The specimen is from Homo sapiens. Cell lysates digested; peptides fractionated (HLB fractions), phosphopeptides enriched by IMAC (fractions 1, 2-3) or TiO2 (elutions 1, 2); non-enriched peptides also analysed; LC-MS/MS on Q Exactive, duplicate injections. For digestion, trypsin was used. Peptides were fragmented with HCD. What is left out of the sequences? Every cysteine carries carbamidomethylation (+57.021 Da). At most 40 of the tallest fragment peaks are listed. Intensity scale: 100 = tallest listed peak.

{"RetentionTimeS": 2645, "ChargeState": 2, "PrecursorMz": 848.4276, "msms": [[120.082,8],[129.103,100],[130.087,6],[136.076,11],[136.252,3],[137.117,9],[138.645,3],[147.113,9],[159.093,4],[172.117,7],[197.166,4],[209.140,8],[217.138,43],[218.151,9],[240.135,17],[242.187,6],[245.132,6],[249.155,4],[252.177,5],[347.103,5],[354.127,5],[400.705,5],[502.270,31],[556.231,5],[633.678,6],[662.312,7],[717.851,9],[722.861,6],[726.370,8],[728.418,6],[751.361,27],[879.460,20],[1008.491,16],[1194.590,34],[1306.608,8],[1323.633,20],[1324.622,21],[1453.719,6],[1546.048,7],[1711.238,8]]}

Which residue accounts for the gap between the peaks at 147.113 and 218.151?
Gap: 71.038 | Match: alanine (A) | Residue mass: 71.037

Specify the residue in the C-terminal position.
Lysine, K.

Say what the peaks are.
- y1 +K, 147.113
- y2 +A, 218.151
- y6, 751.361
- y7 +K, 879.460
- y8 +E, 1008.491
- y9 +W, 1194.590
- y10 +E, 1323.633
- y10++, 662.312
- y11++ +K, 726.370
- b2 +ML, 245.132
- b4 +KE, 502.270
- y1-H2O, 129.103
- y1-NH3, 130.087
- y10-NH3, 1306.608
- y11-NH3++, 717.851
- a2, 217.138
- internal-LK, 242.187
- F immonium, 120.082
- W immonium, 159.093

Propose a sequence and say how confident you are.
MLKEWEKFQEEAK [confident]

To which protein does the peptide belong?
Threonine--tRNA ligase 1, cytoplasmic (TARS1, P26639), residues 307 to 319.

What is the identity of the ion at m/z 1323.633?
mz=1323.633; ion=y10; description=the last 10 residues (EWEKFQEEAK), charge 1+